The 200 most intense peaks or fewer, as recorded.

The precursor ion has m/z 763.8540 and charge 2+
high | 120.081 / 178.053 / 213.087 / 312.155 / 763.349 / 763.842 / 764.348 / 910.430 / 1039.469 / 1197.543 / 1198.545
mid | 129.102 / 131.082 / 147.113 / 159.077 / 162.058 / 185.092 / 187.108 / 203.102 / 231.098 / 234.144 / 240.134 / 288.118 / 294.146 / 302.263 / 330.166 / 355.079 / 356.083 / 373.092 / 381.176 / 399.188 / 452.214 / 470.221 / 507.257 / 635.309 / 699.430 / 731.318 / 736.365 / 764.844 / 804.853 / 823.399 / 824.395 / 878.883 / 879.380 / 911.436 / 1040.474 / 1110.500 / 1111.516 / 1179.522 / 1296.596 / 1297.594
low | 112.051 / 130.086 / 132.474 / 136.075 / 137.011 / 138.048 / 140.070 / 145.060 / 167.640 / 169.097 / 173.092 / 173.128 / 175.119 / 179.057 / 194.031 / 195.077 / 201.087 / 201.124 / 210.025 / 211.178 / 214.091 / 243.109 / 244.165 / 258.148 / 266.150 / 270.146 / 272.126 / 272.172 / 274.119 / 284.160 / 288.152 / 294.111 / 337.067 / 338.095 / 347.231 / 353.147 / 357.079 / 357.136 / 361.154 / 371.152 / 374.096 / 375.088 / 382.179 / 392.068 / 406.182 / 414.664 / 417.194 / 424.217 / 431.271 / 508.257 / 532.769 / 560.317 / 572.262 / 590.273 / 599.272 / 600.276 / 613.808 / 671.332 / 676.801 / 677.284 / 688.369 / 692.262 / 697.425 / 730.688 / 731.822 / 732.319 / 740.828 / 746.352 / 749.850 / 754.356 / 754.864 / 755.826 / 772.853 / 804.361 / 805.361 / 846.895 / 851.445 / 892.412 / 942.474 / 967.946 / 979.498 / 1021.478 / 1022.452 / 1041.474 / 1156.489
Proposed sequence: ETVSAESSTQC[Carbamidomethyl]LSK - near certain
Elemental formula: C60H103N17O27S | Error: +0.3 ppm | Matched intensity: 50% | Taxon: Ectocarpus siliculosus | Precursor neutral mass: 1525.693 Da
Fragment annotation:
y1: 147.113
y2: 234.144
y3: 347.231
y4: 507.257
y5: 635.309
y6: 736.365
y7: 823.399
y8: 910.430
y9: 1039.469
y10: 1110.500
y11: 1197.543
y11^2: 599.272
y12: 1296.596
b2: 231.098
b3: 330.166
b4: 417.194
y1-H2O: 129.102
y1-NH3: 130.086
y8-H2O: 892.412
y9-H2O: 1021.478
y9-NH3: 1022.452
y11-H2O: 1179.522
y11-H2O^2: 590.273
b2-H2O: 213.087
b3-H2O: 312.155
b4-H2O: 399.188
b5-H2O: 470.221
a2: 203.102
int. SA-CO: 131.082
int. SA: 159.077
int. VS-H2O: 169.097
int. AE-CO: 173.092
int. TV-CO: 173.128
int. VS: 187.108
int. AE: 201.087
int. TV: 201.124
int. TVS-H2O: 270.146
int. C[Carbamidomethyl]L: 274.119
int. SAE: 288.118
int. TVS: 288.152
int. C[Carbamidomethyl]LS: 361.154
b2-H2O+i: 214.091
y4+i: 508.257
y7+i: 824.395
y8+i: 911.436
y9+i: 1040.474
y9+2i: 1041.474
y11+i: 1198.545
y12+i: 1297.594
Probable co-eluting peptide: GSFNQMQQQDM[Oxidation]QYQEQRK [z=3] - b2 145.060, y3 431.271, y4 560.317, y5 688.369, y7 979.498

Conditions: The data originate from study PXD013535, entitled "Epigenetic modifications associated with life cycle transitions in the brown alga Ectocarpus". This one is from Ectocarpus siliculosus. Recorded for this sample: strain: Ec32; material: histones from isolated nuclei; extract: acid-extracted histones, SDS-PAGE gel band, protease digest. Digested with trypsin. Spectra were recorded on Q Exactive HF-X using HCD fragmentation.